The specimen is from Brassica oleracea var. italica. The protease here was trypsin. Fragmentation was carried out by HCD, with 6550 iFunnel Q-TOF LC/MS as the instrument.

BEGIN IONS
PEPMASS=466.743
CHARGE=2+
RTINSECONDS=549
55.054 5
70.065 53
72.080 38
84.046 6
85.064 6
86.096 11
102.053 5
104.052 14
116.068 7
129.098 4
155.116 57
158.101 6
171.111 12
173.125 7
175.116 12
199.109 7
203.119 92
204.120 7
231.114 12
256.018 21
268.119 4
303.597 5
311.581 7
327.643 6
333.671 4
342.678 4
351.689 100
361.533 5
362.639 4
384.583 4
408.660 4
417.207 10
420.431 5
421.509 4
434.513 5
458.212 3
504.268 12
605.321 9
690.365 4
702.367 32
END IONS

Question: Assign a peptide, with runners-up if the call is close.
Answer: VMPTSLER
Chance of being right: 98%
Competing matches: none found

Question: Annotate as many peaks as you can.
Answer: 175.116 [y1], 504.268 [y4], 605.321 [y5], 702.367 [y6], 351.689 [y6^2+], 417.207 [y7^2+], 231.114 [b2], 342.678 [y6-H2O^2+], 203.119 [a2], 70.065 [immonium P], 72.080 [immonium V], 86.096 [immonium L/I], 102.053 [immonium E], 104.052 [immonium M]